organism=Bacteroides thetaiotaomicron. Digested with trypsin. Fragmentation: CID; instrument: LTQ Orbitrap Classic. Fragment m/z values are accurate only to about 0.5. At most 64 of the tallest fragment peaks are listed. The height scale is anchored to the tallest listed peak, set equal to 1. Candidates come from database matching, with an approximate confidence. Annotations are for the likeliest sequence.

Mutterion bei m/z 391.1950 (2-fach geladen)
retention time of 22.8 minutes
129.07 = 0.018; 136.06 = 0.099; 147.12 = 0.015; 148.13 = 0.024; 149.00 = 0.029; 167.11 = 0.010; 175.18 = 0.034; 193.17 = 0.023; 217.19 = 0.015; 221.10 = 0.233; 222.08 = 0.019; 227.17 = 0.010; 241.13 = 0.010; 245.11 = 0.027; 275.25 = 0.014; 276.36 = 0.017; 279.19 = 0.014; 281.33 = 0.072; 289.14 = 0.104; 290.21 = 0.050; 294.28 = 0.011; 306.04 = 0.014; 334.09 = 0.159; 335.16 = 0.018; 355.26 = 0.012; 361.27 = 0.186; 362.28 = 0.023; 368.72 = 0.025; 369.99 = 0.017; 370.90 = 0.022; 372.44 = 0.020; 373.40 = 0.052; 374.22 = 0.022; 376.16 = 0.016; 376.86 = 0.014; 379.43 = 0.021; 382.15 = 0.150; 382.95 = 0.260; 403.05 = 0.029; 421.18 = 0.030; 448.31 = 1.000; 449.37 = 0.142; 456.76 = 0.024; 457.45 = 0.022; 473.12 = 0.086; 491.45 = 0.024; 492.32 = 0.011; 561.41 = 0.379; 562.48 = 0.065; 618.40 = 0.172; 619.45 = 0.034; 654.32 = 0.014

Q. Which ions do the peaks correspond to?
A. [(175.18, "y1 +R"), (290.21, "y2 +D"), (361.27, "y3 +A"), (448.31, "y4 +S"), (561.41, "y5 +I"), (281.33, "y5++"), (618.40, "y6 +G"), (221.10, "b2 +YG"), (334.09, "b3 +I"), (421.18, "b4 +S"), (193.17, "a2"), (382.15, "precursor-H2O++"), (362.28, "y3 13C"), (449.37, "y4 13C"), (562.48, "y5 13C"), (619.45, "y6 13C")]

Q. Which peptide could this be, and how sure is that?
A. YGISADR, probability 99%